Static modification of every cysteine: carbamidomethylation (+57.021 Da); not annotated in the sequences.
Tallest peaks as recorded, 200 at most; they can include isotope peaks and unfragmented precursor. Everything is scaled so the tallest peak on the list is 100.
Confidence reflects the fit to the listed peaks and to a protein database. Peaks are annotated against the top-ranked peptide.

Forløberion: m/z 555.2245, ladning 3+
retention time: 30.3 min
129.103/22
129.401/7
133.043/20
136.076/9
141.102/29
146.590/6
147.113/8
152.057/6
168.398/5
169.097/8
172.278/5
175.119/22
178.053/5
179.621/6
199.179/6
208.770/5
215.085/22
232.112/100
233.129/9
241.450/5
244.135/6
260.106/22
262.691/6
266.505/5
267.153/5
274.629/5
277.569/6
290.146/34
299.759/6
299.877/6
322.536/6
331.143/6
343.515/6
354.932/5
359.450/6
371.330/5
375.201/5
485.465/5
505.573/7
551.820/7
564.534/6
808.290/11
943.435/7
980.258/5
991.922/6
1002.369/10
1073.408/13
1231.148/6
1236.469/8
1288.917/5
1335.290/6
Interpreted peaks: 133.04 [a(1)]; 136.08 [imm. Y]; 141.10 [AP-CO internal]; 169.10 [AP internal]; 175.12 [y(1)]; 232.11 [a(2)]; 260.11 [b(2)]; 290.15 [y(2)]; 331.14 [b(3)]; 808.29 [y(6)]; 1002.37 [y(8)]; 1073.41 [y(9)]; 1236.47 [y(10)]
Likeliest peptide: CVAPYAGHNCEDDR, probability 99%
Mods: only the fixed ones
Elemental formula: C66H98N22O25S2
Calculated monoisotopic mass: 1662.6515 Da
Explained intensity: 53%
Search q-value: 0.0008
Measured neutral mass: 1662.652 Da
Residues whose order the peaks leave open: C1-V2, G7-H8, N9-D12

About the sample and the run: The protein sample was treated with trypsin for digestion. The experiment used Q Exactive as its mass spectrometer.